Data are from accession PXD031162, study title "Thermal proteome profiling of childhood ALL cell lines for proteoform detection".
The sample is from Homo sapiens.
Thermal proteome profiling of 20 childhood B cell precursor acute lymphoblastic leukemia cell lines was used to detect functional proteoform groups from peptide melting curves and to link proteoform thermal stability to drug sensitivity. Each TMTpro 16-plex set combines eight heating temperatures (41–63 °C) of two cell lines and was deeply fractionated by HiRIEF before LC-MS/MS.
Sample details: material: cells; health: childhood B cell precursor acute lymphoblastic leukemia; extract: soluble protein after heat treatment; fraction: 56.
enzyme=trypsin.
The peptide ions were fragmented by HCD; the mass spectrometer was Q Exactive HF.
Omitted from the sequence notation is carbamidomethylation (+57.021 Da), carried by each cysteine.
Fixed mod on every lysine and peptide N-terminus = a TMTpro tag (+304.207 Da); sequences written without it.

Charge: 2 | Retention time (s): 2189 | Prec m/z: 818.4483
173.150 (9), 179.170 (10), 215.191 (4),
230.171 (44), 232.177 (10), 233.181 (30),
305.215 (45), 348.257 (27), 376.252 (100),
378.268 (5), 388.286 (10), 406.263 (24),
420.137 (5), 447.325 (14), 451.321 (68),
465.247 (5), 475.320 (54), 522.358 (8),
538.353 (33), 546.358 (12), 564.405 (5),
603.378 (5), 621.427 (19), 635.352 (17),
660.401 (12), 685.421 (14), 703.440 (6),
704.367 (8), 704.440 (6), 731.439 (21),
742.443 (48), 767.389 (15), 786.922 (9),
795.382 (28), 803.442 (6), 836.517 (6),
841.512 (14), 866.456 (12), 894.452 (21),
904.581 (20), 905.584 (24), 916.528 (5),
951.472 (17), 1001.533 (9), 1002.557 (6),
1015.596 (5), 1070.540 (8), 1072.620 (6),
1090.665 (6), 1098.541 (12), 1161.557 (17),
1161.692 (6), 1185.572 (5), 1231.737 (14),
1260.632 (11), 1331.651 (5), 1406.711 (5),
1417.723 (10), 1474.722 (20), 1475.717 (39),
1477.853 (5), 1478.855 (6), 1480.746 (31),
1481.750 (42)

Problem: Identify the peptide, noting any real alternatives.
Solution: AVCCVGFSK
Confidence in the match: high

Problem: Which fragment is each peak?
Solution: {"y1": 451.321, "y2": 538.353, "y3": 685.421, "y4": 742.443, "y5": 841.512, "y6": 1001.533, "y8": 1260.632, "b1": 376.252, "b2": 475.320, "b3": 635.352, "b4": 795.382, "b5": 894.452, "b6": 951.472, "b7": 1098.541, "b8": 1185.572, "a1": 348.257, "a2": 447.325, "a4": 767.389, "a5": 866.456, "a7": 1070.540, "int(VCC)": 420.137, "tag ion": 305.215}

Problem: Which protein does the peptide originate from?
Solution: Echinoderm microtubule-associated protein-like 2 (EML2, O95834), residues 161 to 169.